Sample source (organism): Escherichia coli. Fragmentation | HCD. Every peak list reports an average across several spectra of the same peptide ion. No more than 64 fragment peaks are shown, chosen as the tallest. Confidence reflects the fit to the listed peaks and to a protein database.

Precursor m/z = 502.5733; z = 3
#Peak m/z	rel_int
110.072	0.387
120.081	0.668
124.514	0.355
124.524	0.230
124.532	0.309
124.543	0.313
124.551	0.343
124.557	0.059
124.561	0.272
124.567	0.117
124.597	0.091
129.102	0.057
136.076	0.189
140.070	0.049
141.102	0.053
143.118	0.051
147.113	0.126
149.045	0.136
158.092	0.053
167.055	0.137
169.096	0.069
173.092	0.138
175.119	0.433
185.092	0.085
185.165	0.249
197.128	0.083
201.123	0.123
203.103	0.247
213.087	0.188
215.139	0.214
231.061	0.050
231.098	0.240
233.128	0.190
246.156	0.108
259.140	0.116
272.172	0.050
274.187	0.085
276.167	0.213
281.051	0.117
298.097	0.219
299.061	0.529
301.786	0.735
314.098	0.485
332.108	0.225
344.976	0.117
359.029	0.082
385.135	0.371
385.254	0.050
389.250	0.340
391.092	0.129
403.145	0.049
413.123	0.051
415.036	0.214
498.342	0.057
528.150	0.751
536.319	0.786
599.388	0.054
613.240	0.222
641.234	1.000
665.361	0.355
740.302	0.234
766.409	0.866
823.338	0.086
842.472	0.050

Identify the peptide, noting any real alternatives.
HC[+57.0215]DDLVTEFLTR (confidence 0.99)

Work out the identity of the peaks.
| m/z | ion |
|---|---|
| 175.119 | y(1) |
| 276.167 | y(2) |
| 389.250 | y(3) |
| 536.319 | y(4) |
| 665.361 | y(5) |
| 766.409 | y(6) |
| 298.097 | b(2) |
| 413.123 | b(3) |
| 528.150 | b(4) |
| 641.234 | b(5) |
| 740.302 | b(6) |
| 158.092 | y(1)-NH3 |
| 259.140 | y(2)-NH3 |
| 823.338 | b(7)-H2O |
| 613.240 | a(5) |
| 197.128 | int. LT-H2O |
| 201.123 | int. VT |
| 203.103 | int. TE-CO |
| 213.087 | int. TE-H2O |
| 215.139 | int. LT |
| 231.061 | int. DD |
| 231.098 | int. TE |
| 391.092 | int. C[+57.0215]DD |
| 110.072 | imm H |
| 120.081 | imm F |

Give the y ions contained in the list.
y1, y2, y3, y4, y5 and y6.